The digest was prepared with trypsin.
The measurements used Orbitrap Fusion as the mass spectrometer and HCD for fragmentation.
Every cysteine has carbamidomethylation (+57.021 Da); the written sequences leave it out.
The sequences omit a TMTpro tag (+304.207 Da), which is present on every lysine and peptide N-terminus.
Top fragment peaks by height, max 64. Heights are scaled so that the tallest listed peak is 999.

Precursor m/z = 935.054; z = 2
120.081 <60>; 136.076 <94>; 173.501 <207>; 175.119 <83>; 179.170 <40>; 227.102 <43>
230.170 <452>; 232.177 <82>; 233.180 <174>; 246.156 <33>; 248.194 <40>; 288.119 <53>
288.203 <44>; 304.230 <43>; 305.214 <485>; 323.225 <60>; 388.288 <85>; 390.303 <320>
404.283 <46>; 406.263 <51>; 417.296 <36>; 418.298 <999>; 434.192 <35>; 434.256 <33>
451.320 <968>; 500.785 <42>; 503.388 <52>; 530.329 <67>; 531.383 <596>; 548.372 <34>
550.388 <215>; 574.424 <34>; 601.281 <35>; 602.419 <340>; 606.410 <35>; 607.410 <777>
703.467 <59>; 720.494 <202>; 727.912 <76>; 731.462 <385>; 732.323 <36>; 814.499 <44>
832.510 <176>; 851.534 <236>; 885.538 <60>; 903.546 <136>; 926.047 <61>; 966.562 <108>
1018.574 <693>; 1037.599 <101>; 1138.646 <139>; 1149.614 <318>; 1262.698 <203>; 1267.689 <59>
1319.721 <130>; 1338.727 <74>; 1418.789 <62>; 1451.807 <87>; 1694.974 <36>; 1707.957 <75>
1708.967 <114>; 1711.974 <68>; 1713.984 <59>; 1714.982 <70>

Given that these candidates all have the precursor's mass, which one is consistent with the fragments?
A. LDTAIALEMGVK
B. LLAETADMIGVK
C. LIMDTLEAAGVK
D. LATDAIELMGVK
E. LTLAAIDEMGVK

B
For the b and y ions, the match counts are 8 for A, 22 for B, 10 for C, 10 for D and 9 for E.

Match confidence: 0.99
What each peak is: y1 +K (451.320); y2 +V (550.388); y3 +G (607.410); y4 +I (720.494); y5 +M (851.534); y6 +D (966.562); y7 +A (1037.599); y8 +T (1138.646); y9 +E (1267.689); y10 +A (1338.727); y11 +L (1451.807); b1 +L (418.298); b2 +L (531.383); b3 +A (602.419); b4 +E (731.462); b5 +T (832.510); b6 +A (903.546); b7 +D (1018.574); b8 +M (1149.614); b9 +I (1262.698); b10 +G (1319.721); b11 +V (1418.789); y4-NH3 (703.467); b5-H2O (814.499); b6-H2O (885.538); a1 (390.303); a2 (503.388); a3 (574.424); p-H2O++ (926.047); TAD internal (288.119); tag ion (305.214)